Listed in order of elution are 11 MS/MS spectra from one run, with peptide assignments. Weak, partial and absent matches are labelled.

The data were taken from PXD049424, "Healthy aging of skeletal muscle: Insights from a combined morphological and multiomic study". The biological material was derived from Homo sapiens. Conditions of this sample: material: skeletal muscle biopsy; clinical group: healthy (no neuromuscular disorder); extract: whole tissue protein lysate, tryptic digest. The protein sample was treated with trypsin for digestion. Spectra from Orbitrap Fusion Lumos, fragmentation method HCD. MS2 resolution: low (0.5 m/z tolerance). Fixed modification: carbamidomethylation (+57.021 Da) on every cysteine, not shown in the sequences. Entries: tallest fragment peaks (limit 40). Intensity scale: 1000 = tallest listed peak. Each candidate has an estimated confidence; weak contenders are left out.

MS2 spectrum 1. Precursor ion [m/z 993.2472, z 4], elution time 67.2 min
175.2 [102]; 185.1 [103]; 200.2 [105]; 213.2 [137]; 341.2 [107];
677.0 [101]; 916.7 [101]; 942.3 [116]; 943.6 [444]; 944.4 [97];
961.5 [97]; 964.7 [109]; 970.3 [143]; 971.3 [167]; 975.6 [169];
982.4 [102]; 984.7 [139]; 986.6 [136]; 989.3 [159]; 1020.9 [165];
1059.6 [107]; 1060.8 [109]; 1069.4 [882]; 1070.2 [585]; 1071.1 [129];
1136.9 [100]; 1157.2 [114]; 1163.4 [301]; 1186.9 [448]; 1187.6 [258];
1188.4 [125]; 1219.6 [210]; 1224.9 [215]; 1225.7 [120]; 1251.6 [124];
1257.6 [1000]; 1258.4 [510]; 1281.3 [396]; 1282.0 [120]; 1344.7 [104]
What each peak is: no assignments
Call: no confident match

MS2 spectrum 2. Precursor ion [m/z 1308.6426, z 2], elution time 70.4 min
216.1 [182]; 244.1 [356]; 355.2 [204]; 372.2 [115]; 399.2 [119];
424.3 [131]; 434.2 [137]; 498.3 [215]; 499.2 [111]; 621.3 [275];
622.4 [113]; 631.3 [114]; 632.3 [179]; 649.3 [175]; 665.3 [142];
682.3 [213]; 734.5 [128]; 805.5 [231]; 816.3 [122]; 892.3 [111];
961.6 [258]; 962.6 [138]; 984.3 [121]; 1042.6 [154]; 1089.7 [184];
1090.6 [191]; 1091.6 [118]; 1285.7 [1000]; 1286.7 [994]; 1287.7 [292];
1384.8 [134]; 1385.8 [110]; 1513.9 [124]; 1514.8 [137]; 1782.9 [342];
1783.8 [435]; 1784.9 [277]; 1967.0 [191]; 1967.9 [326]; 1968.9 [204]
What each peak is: 1286.7 y12, 1783.8 y17, 244.1 y2, 1967.9 y19, 1287.7 y12 iso1, 1784.9 y17 iso1, 621.3 y5, 961.6 y9, 805.5 y7, 1968.9 y19 iso1, 355.2 b4-NH3, 1090.6 y10, 216.1 b2, 632.3 b6-NH3, 649.3 b6, 962.6 y9 iso1, 1514.8 y14, 734.5 y6, 816.3 b8-NH3, 1091.6 y10 iso1, 372.2 b4, 631.3 b6-H2O, 622.4 y5 iso1
Call: TNVGYNPSPGDEVPVQ(+0.98)GVAITFEPK
Reliability: fair
Alternative assignments: TNVGYNPSPGDEVPVQGVAITFEPK selected as M+1, speculative
Taxon: Homo sapiens

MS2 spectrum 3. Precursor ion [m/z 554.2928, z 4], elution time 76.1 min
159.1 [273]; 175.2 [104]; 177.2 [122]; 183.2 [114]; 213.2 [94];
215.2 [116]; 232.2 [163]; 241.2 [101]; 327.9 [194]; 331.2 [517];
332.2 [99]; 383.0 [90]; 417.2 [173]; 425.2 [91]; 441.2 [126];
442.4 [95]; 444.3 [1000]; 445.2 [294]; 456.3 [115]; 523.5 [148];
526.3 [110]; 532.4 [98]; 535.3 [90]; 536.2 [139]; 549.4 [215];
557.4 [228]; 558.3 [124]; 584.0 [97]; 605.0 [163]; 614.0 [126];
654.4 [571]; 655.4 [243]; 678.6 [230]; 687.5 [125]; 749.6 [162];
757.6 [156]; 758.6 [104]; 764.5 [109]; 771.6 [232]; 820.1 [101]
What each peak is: 444.3 y4, 654.4 y6, 331.2 y3, 445.2 y4 iso1, 159.1 W immonium, 655.4 y6 iso1, 771.6 y12++, 557.4 y5, 327.9 y6++, 232.2 y2, 175.2 y1
Call: EEGFPIR(+0.98)PHYFWPLLVGR
Reliability: tentative
Alternative assignments: EEGFPIRPHYFWPLLVGR selected as M+1, speculative

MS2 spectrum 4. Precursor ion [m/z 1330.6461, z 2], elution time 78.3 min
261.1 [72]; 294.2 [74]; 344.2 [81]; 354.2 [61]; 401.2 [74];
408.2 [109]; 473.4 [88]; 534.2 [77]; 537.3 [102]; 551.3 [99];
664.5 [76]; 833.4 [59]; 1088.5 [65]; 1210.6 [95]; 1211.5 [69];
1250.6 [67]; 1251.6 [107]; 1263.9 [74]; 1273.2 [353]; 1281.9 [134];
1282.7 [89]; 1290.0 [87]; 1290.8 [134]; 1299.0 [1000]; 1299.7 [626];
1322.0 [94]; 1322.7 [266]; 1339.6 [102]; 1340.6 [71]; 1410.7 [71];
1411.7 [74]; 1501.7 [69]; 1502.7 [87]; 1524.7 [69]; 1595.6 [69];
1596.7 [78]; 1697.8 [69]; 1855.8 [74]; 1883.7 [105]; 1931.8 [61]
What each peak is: 408.2 y3, 537.3 y4, 1339.6 b11, 1210.6 b10, 1322.0 p-H2O++, 1411.7 b12 iso1, 261.1 y2, 1410.7 b12, 1340.6 b11 iso1, 1524.7 b14, 1211.5 b10 iso1, 1250.6 y12, 354.2 b3
Call: ELE(-18.01)EISERLEEAGGATSVQIEM(+15.99)NK
Reliability: speculative
Alternative assignments: E(-18.01)LEEISERLEEAGGATSVQIEM(+15.99)NK, speculative; ELEEIS(-18.01)ERLEEAGGATSVQIEM(+15.99)NK, speculative; ELEEISERLE(-18.01)EAGGATSVQIEM(+15.99)NK, speculative

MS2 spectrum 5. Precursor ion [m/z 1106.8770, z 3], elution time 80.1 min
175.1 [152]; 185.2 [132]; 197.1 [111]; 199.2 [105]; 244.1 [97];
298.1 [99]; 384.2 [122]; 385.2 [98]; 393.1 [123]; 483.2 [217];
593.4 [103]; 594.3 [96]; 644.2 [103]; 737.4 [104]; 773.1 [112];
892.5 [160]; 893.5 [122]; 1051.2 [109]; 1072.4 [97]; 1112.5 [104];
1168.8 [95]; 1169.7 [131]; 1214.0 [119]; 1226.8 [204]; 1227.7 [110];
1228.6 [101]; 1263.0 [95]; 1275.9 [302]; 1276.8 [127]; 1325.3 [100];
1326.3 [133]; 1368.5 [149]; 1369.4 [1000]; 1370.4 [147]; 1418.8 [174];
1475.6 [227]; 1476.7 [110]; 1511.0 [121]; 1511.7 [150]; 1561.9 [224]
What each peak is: 1561.9 b17, 175.1 y1, 298.1 y5++ or b7++
Call: GLT(-18.01)GEPGMRGLPGAVGEPGAKGAMGPAGPDGHQGPR
Reliability: speculative
Alternative assignments: GLTGE(-18.01)PGMRGLPGAVGEPGAKGAMGPAGPDGHQGPR, speculative; LDQPVSAPPSPRDISMEIDSPENMMRHIR, speculative

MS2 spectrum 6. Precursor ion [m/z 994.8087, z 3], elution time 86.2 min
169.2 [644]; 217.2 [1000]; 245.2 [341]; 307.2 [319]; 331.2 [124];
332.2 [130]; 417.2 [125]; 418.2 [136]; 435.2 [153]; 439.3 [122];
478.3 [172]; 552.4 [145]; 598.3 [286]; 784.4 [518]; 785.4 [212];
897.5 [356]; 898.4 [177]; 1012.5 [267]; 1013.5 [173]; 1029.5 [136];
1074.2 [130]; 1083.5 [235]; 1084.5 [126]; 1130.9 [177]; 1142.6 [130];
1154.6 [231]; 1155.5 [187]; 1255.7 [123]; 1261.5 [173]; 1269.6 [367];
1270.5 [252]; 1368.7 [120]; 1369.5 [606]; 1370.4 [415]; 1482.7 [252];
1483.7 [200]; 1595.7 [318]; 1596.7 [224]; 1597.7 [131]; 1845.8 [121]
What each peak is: 217.2 a2, 1369.5 y24++, 784.4 y6, 1269.6 y11, 897.5 y7, 245.2 b2, 307.2 y2, 1595.7 y14, 598.3 y4, 1012.5 y8, 1270.5 y11 iso1, 1482.7 y13, 1083.5 y9, 1154.6 y10, 1596.7 y14 iso1, 785.4 y6 iso1, 1483.7 y13 iso1, 1155.5 y10 iso1, 1130.9 y20++, 898.4 y7 iso1, 1261.5 y22++, 1013.5 y8 iso1, 435.2 y3, 418.2 y3-NH3, 332.2 b3, 1074.2 y19++, 1084.5 y9 iso1, 417.2 y3-H2O, 1845.8 y16, 1368.7 y12
Call: IMSEN(+0.98)FLTSIHILNVDAADIGEYQCK
Reliability: tentative
Alternative assignments: IMSENFLTSIHILN(+0.98)VDAADIGEYQCK, speculative
Taxon: Homo sapiens

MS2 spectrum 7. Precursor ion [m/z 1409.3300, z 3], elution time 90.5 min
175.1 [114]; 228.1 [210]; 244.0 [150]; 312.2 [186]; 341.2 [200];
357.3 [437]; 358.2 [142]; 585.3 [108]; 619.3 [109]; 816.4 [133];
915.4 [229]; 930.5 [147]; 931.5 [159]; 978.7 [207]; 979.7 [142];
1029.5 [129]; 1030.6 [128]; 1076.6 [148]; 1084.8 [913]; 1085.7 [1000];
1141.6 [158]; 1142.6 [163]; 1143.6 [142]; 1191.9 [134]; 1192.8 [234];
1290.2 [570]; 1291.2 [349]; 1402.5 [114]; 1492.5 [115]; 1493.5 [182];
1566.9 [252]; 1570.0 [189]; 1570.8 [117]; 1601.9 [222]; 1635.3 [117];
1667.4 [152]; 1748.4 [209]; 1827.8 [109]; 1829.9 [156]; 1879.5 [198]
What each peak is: 1084.8 y18++, 1290.2 y22++, 357.3 b3, 915.4 y15++, 1601.9 y27++, 228.1 b2, 312.2 y2, 931.5 y7, 1141.6 y19++, 358.2 b3 iso1, 1191.9 y20++, 816.4 y6, 1029.5 b17++, 1492.5 y25++, 175.1 y1, 585.3 b5
Call: LNEIDFYEAFM(+15.99)EEPVTIPDKPNSEEEIVN(+0.98)FVEEHR
Reliability: tentative
Alternative assignments: LNEIDFYEAFM(+15.99)EEPVTIPDKPN(+0.98)SEEEIVNFVEEHR, speculative
Taxon: Homo sapiens

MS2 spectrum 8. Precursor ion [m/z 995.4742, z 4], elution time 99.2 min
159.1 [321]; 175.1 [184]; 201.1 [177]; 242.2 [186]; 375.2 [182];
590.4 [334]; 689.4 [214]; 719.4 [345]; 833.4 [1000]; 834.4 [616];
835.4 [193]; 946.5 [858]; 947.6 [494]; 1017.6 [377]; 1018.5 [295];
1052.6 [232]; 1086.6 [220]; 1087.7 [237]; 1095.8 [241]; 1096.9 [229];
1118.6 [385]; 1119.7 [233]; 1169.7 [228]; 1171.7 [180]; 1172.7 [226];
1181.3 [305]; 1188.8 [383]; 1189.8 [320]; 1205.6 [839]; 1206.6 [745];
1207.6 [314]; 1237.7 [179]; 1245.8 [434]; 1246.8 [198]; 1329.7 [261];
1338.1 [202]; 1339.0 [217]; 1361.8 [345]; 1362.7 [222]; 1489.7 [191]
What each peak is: 833.4 y7, 946.5 y8, 1205.6 y11, 1206.6 y11 iso1, 834.4 y7 iso1, 947.6 y8 iso1, 1245.8 b21++, 1118.6 y10, 1188.8 b20++, 1017.6 y9, 719.4 y6, 1361.8 y13, 590.4 y5, 159.1 W immonium, 1329.7 a12 or b23-NH3++, 1095.8 b19++, 1087.7 b29+++ or b19-NH3++, 1119.7 y10 iso1, 1052.6 b18++, 1172.7 b10, 1362.7 y13 iso1, 1338.1 b23++, 1489.7 y14, 175.1 y1, 375.2 y3, 201.1 b2
Call: LSN(+0.98)GSEWLFHGKDEEEMLSWLQGVSTAINESQSIR
Reliability: fair
Alternative assignments: none close

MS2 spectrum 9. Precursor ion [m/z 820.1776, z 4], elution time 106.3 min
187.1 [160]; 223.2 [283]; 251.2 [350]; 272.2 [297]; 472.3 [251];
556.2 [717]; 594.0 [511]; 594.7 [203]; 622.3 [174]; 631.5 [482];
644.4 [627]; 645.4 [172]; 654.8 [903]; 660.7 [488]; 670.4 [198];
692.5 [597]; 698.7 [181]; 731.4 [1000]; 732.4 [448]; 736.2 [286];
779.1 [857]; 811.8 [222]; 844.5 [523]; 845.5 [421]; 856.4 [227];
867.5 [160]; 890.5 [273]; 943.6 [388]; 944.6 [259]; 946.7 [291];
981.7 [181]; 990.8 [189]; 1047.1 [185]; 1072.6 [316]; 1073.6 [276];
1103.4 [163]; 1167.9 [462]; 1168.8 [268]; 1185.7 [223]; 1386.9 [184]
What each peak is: 731.4 y7, 779.1 b20+++, 644.4 y6, 844.5 y8, 660.7 b17+++, 1167.9 b20++, 732.4 y7 iso1, 943.6 y9, 251.2 b2, 1072.6 y10, 272.2 y2, 736.2 b19+++, 223.2 a2, 890.5 b15++, 944.6 y9 iso1, 472.3 y4, 1185.7 y11, 990.8 b17++, 1047.1 b18++, 698.7 b18+++, 981.7 b17-H2O++, 645.4 y6 iso1, 1103.4 b19++
Call: HISDLYEDLRDGHN(+0.98)LISLLEVLSGDSLPR
Reliability: tentative
Alternative assignments: HISDLYEDLR(+0.98)DGHNLISLLEVLSGDSLPR, speculative

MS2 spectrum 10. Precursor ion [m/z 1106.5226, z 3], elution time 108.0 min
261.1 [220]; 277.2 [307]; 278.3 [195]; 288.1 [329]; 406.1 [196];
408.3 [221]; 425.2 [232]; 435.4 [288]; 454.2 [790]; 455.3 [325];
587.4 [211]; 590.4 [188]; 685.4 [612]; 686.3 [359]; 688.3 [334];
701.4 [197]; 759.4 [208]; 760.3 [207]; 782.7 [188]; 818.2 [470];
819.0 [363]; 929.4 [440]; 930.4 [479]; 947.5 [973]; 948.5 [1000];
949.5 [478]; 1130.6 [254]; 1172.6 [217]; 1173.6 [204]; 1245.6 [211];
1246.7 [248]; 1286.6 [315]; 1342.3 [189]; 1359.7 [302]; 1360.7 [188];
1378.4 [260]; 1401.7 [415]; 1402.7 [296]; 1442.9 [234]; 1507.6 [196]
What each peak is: 947.5 b9-NH3, 685.4 y5, 686.3 y5 iso1, 288.1 b3-H2O, 1286.6 b12-H2O, 435.4 b4, 1130.6 y9, 425.2 y3, 408.3 y3-NH3, 261.1 y2-NH3, 1172.6 b11-H2O, 1245.6 y10
Call: ASFEEASNQLINHIEQFLDTNETPYFMK selected as M+1
Reliability: tentative
Alternative assignments: ASFEEASN(+0.98)QLINHIEQFLDTNETPYFMK, speculative; ASFEEASNQLIN(+0.98)HIEQFLDTNETPYFMK, speculative

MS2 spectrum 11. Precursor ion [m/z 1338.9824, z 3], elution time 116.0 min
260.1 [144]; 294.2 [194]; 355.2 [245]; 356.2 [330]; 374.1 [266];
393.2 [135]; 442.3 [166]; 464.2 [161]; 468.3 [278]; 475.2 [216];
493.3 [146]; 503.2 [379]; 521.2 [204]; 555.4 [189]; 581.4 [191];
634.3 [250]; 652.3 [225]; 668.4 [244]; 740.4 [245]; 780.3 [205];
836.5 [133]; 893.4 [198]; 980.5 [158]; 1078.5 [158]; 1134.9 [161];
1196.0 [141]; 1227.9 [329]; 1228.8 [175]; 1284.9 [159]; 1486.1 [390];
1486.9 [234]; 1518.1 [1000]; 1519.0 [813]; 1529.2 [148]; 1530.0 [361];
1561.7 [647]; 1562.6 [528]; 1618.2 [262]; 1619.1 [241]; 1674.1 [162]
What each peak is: 1518.1 y27++, 1561.7 y28++, 503.2 b4-H2O, 356.2 b3-H2O, 1227.9 y22++, 374.1 b3, 1618.2 y29++, 634.3 b5-H2O, 740.4 y6, 652.3 b5, 780.3 b6, 521.2 b4, 893.4 b7 or y8-NH3, 294.2 y2, 464.2 y4, 1134.9 y20++, 1284.9 y23++, 1078.5 y19++, 980.5 b8 or y26+++, 493.3 a4, 393.2 y3
Call: EEDFMQLSPQELISVISNDSLN(+0.98)VEKEEAVFEAVM(+15.99)K
Reliability: tentative
Alternative assignments: EEDFMQLSPQELISVISN(+0.98)DSLNVEKEEAVFEAVM(+15.99)K, tentative